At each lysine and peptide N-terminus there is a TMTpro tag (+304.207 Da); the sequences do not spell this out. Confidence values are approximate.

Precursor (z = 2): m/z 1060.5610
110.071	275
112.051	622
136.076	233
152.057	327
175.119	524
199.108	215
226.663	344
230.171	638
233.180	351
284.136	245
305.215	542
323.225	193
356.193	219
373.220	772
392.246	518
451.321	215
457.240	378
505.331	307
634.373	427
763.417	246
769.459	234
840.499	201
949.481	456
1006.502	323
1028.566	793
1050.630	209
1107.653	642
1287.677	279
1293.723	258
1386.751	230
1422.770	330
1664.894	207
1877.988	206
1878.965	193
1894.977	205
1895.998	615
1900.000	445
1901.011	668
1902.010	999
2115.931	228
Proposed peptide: SLEEGEGPIAVIM[+15.9949]TPTR, probability 99%
PTMs: oxidation on M13 | Formula: C85[13C]7H155N21[15N]2O31S | Theoretical neutral mass: 2119.1156 Da | Explained intensity: 51% | Cleavages seen: 10 of 16 | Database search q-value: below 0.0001 | Taxon: Homo sapiens
Fragment annotation: 175.119 = y1 +R; 373.220 = y3 +PT; 392.246 = b1 +S; 505.331 = b2 +L; 634.373 = b3 +E; 763.417 = b4 +E; 949.481 = b6 +GE; 1006.502 = b7 +G; 1287.677 = b10 +PIA; 1386.751 = b11 +V; 356.193 = y3-NH3; 457.240 = y4-NH3; 769.459 = y7-CH4SO; 840.499 = y8-CH4SO; 1050.630 = y10-CH4SO; 1107.653 = y11-CH4SO; 1293.723 = y13-CH4SO; 1664.894 = y16-CH4SO; 1028.566 = parent-CH4SO(2+); 305.215 = whole tag

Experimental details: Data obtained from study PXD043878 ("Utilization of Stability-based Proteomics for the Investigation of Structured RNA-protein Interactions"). The sample material stems from Homo sapiens. Conditions of this sample: strain: LNCaP; material: nuclear lysate. The sample was digested using trypsin. Spectra were recorded on Orbitrap Exploris 480 using HCD fragmentation.